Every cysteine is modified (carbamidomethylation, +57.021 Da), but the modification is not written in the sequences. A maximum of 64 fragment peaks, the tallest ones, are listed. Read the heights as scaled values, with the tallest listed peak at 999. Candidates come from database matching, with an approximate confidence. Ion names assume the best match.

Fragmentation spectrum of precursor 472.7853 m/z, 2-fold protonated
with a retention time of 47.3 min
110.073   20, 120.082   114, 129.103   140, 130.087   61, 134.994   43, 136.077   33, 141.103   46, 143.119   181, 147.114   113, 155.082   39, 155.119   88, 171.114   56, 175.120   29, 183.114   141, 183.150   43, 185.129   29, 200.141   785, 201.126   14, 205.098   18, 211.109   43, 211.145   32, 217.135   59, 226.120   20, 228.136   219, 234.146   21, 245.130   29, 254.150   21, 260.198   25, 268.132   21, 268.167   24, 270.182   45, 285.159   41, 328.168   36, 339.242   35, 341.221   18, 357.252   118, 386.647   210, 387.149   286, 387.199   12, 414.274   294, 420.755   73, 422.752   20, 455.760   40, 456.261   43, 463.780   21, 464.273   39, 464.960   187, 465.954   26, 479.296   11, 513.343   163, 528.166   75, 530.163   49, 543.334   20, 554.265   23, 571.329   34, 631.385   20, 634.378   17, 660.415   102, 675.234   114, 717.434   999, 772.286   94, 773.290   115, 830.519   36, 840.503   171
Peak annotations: 147.114: y1 +K; 260.198: y2 +L; 357.252: y3 +P; 414.274: y4 +G; 513.343: y5 +V; 660.415: y6 +F; 717.434: y7 +G; 830.519: y8 +L; 228.136: b2 +NL; 285.159: b3 +G; 129.103: y1-H2O; 130.087: y1-NH3; 339.242: y3-H2O; 211.109: b2-NH3; 268.132: b3-NH3; 200.141: a2; 463.780: precursor-H2O^2+; 464.273: precursor-NH3^2+; 143.119: internal LG-CO; 155.082: internal GP; 171.114: internal LG; 183.150: internal PL-CO; 205.098: internal GF; 211.145: internal PL; 254.150: internal VGP; 268.167: internal GPL; 120.082: F immonium
Proposed peptide: NLGFVGPLK - high
Share of listed intensity explained: 62%; Bonds covered: 8 of 8; Source protein: Succinate--CoA ligase [GDP-forming] subunit beta, mitochondrial (SUCLG2, Q96I99); Location: 210-218; Observed mass: 943.556 Da; Residues whose order the peaks leave open: none

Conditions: Sample species: Homo sapiens. Fragmentation = HCD.